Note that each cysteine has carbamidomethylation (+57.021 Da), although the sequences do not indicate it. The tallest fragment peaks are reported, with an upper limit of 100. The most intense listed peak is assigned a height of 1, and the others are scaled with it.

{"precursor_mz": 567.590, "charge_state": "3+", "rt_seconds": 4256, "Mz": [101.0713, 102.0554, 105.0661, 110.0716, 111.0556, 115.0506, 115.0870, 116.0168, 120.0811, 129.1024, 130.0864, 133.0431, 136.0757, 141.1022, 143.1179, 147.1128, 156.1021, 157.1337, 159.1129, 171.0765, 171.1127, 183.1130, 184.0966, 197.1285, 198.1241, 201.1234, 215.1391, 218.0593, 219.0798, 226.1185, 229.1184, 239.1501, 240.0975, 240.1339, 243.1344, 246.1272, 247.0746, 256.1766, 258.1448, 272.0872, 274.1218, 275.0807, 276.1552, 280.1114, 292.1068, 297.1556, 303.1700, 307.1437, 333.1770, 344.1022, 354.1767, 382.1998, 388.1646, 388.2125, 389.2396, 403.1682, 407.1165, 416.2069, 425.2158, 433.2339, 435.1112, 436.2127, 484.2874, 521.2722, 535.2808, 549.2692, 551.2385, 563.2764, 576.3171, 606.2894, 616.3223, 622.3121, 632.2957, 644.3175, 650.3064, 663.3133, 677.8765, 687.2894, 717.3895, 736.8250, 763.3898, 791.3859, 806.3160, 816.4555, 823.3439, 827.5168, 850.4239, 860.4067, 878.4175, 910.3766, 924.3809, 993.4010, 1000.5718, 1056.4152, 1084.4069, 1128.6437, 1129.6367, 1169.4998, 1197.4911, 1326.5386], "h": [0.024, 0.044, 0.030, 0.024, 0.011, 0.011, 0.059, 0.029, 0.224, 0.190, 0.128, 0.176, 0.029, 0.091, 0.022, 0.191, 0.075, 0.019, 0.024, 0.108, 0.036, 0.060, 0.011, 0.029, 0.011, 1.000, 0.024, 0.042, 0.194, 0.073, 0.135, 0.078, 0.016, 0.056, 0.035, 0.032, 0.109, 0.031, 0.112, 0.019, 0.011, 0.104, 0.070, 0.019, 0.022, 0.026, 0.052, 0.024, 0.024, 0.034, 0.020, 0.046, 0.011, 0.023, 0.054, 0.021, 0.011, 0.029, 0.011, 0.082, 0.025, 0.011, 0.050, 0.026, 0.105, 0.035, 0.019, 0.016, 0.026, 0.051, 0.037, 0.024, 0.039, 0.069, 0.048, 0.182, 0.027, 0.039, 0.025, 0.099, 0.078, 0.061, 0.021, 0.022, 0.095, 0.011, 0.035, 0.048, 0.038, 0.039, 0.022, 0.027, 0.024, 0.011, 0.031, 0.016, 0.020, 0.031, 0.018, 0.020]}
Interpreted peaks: 102.0554 = Imm-E, 115.0506 = int GG, 120.0811 = Imm-F, 129.1024 = y1-H2O, 130.0864 = y1-NH3, 133.0431 = Imm-C(cam), 147.1128 = y1, 201.1234 = a2, 215.1391 = int LE-CO, 218.0593 = int CG, 229.1184 = b2, 243.1344 = int LE, 246.1272 = int CL-CO, 256.1766 = int VR, 258.1448 = y2-H2O, 274.1218 = int CL, 275.0807 = int CGG, 276.1552 = y2, 388.1646 = int GGCL, 389.2396 = y3, 403.1682 = y7-H2O²⁺, 416.2069 = int VRC, 435.1112 = int CGGC, 484.2874 = b4, 549.2692 = y4, 551.2385 = int RCFS, 563.2764 = int VRCF, 606.2894 = y5, 616.3223 = a5, 644.3175 = b5, 663.3133 = y6, 687.2894 = y11²⁺, 736.8250 = y12²⁺, 763.3898 = a6, 791.3859 = b6, 806.3160 = y7-NH3, 823.3439 = y7, 850.4239 = a7, 860.4067 = b7-H2O, 878.4175 = b7, 910.3766 = y8
Assignment: DIVRCFSCGGCLEK
Reliability: 0.99
PTMs: only the fixed ones
Bonds covered: 12 of 13
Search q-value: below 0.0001
Observed mass: 1699.748 Da
Order not fixed by the main ion series: D1-I2

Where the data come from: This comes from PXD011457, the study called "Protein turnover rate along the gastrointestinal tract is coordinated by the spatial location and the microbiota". The specimen is from Mus musculus. The sample: fraction: SAX fraction pH 11. Digestion was done with trypsin. Fragmentation = HCD.